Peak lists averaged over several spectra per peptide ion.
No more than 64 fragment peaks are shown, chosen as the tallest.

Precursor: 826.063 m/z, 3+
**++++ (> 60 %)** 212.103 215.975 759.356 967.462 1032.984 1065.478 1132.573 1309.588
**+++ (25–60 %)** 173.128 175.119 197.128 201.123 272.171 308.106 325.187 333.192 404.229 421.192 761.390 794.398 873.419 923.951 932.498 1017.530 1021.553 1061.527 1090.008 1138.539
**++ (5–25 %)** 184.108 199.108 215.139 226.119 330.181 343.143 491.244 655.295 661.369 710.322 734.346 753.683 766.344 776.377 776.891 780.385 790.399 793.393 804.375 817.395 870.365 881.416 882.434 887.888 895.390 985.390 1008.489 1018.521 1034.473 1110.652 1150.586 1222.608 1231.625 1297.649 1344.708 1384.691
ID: VTPNMSTWRPC(+57.02)D(+14.02)QVESAVAWK, probability 50% or VTPNMSTWR(+14.02)PC(+57.02)DQVESAVAWK, probability 45%
The site of the modification is ambiguous.
Fragment matches for the first candidate: 173.128 is a2; 201.123 is b2; 333.192 is y2; 343.143 is int(PNM); 404.229 is y3; 661.369 is y6; 759.356 is y19³⁺; 780.385 is y13²⁺; 790.399 is y7; 873.419 is y14²⁺; 923.951 is y15²⁺; 967.462 is y16²⁺; 1017.530 is y9; 1018.521 is y9+i; 1032.984 is y17²⁺; 1090.008 is y18²⁺; 1138.539 is y19²⁺

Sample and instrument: The biological source of the sample is Escherichia coli. Fragmentation was done with HCD.